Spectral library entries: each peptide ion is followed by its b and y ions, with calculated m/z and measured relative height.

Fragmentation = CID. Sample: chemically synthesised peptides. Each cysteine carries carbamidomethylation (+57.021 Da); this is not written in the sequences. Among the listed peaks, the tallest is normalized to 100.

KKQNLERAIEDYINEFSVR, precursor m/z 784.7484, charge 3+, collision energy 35
1601.865 (1) (b13)
1488.781 (1) (b12)
1455.711 (2) (y12)
1384.674 (1) (y11)
1325.717 (2) (b11)
1271.590 (10) (y10)
1210.690 (2) (b10)
1142.548 (15) (y9)
1112.572 (48) (y18^2)
1089.563 (10) (b18^2)
1081.648 (6) (b9)
1048.524 (100) (y17^2)
1040.029 (39) (b17^2)
1027.521 (47) (y8)
996.513 (10) (b16^2)
984.495 (45) (y16^2)
968.564 (4) (b8)
927.473 (14) (y15^2)
922.979 (23) (b15^2)
897.526 (4) (b7)
870.931 (9) (y14^2)
864.457 (24) (y7)
858.457 (14) (b14^2)
806.410 (17) (y13^2)
801.436 (28) (b13^2)
751.373 (50) (y6)
744.894 (22) (b12^2)
741.425 (10) (b6)
728.359 (7) (y12^2)
692.841 (4) (y11^2)
663.362 (50) (b11^2)
637.330 (13) (y5)
636.299 (2) (y10^2)
612.383 (4) (b5)
605.849 (11) (b10^2)
541.327 (15) (b9^2)
514.264 (3) (y8^2)
508.288 (18) (y4)
499.299 (3) (b4)
484.785 (4) (b8^2)
449.267 (3) (b7^2)
385.256 (2) (b3)
376.190 (1) (y6^2)
371.216 (1) (b6^2)
361.219 (3) (y3)
319.169 (1) (y5^2)
274.187 (1) (y2)
257.197 (3) (b2)
250.153 (1) (b4^2)

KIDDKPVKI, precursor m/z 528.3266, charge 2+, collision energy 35
927.551 (19) (y8)
924.551 (1) (b8)
814.467 (24) (y7)
796.456 (27) (b7)
699.440 (13) (y6)
697.388 (1) (b6)
600.335 (8) (b5)
584.413 (29) (y5)
472.240 (55) (b4)
464.279 (7) (y8^2)
462.779 (100) (b8^2)
456.318 (11) (y4)
407.737 (1) (y7^2)
398.732 (3) (b7^2)
359.265 (1) (y3)
357.213 (9) (b3)
350.224 (1) (y6^2)
349.198 (1) (b6^2)
260.197 (8) (y2)
242.186 (3) (b2)

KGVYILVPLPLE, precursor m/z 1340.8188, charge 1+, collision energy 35
1212.724 (1) (y11)
1193.766 (21) (b11)
1155.702 (1) (y10)
1080.682 (1) (b10)
1056.634 (1) (y9)
983.629 (44) (b9)
893.571 (1) (y8)
870.545 (4) (b8)
780.487 (1) (y7)
773.492 (100) (b7)
674.424 (12) (b6)
667.403 (3) (y6)
568.334 (6) (y5)
561.340 (9) (b5)
471.281 (1) (y4)
448.255 (1) (b4)